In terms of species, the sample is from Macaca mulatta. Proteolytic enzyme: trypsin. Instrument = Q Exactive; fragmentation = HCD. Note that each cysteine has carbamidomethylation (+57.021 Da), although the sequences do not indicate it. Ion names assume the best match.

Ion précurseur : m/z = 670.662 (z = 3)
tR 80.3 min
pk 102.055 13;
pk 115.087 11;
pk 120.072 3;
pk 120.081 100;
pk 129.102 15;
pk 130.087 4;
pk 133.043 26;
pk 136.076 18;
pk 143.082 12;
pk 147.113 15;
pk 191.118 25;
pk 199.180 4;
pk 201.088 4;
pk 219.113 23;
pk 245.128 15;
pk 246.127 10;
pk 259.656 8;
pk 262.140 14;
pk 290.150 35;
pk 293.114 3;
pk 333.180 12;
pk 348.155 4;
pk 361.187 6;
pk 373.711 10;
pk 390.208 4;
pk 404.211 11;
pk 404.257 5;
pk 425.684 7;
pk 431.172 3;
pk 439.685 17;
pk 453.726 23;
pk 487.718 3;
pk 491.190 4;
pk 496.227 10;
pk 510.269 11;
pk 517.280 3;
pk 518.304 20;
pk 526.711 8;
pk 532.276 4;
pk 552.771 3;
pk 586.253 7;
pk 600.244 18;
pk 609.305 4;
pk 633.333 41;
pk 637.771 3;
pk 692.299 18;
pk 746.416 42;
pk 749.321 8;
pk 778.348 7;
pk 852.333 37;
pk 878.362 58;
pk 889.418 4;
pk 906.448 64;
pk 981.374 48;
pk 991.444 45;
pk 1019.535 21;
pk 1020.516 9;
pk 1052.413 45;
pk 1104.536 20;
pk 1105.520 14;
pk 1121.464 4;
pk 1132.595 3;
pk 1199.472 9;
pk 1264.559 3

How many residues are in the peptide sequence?
Number of residues: 16.

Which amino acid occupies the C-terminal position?
Lysine, K.

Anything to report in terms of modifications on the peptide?
No, none.

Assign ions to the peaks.
147.11 [y_1 +K] | 404.26 [y_3 +TR] | 518.30 [y_4 +N] | 259.66 [y_4^2] | 633.33 [y_5 +D] | 746.42 [y_6 +L] | 373.71 [y_6^2] | 906.45 [y_7 +C] | 453.73 [y_7^2] | 1019.54 [y_8 +L] | 510.27 [y_8^2] | 586.25 [b_5] | 749.32 [b_6 +Y] | 878.36 [b_7 +E] | 439.69 [b_7^2] | 991.44 [b_8 +L] | 496.23 [b_8^2] | 1104.54 [b_9 +L] | 552.77 [b_9^2] | 1264.56 [b_10 +C] | 129.10 [y_1-18] | 130.09 [y_1-17] | 889.42 [y_7-17] | 431.17 [b_7-17^2] | 487.72 [b_8-17^2] | 293.11 [int(YE)] | 102.06 [Imm-E] | 133.04 [Imm-C(cam)] | 136.08 [Imm-Y]

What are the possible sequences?
ADRDQYELLCLDNTRK
Conf.: 99%
Further peaks fit a co-eluting peptide: AAFAECCQAADK, charge 2, m/z 671.28; its peaks: 143.08 [b_2] | 262.14 [y_2] | 290.15 [b_3] | 361.19 [b_4] | 404.21 [y_4] | 532.28 [y_5] | 692.30 [y_6] | 852.33 [y_7] | 981.37 [y_8] | 1052.41 [y_9]